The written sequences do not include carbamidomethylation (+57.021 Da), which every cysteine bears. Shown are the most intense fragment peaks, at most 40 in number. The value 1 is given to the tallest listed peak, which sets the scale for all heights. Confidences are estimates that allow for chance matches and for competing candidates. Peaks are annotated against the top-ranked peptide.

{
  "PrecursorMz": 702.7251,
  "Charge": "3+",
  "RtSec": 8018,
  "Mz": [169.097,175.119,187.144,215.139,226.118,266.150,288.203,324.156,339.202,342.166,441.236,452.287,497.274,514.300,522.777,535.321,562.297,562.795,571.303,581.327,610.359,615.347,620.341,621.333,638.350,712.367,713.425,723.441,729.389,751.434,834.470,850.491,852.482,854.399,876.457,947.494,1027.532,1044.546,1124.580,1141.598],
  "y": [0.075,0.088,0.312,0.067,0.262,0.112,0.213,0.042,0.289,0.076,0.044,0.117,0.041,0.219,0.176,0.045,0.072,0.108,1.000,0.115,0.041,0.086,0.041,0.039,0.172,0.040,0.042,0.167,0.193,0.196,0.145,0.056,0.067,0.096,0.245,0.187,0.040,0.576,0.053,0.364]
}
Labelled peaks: 175.119 is y1 +R, 288.203 is y2 +I, 514.300 is y4 +PE, 615.347 is y5 +T, 729.389 is y6 +N, 876.457 is y7 +F, 947.494 is y8 +A, 1044.546 is y9 +P, 522.777 is y9^2, 1141.598 is y10 +P, 571.303 is y10^2, 215.139 is b2 +TI, 852.482 is b8, 497.274 is y4-NH3, 712.367 is y6-NH3, 1124.580 is y10-NH3, 562.297 is y10-H2O^2, 562.795 is y10-NH3^2, 535.321 is b5-H2O, 834.470 is b8-H2O, 187.144 is a2, 169.097 is internal-PA, 226.118 is internal-PQ, 266.150 is internal-PPA, 339.202 is internal-IPQ, 441.236 is internal-TPEI, 452.287 is internal-IPQL, 581.327 is internal-PQLLE, 638.350 is internal-PQLLEG
Candidate: TIPQLLEGLPPAFNTPEIR 99%
Monoisotopic mass: 2105.1521 Da | Error: +0.7 ppm | Share of listed intensity explained: 87% | Cleavages seen: 11 of 18 | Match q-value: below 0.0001

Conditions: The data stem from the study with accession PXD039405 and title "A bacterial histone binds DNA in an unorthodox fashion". Sample conditions: organism: Bdellovibrio bacteriovorus; material: cells; extract: whole cell extract; method: Q Exactive, HCD, 120 min gradient. The proteins had been digested by trypsin. Fragmentation was carried out by HCD.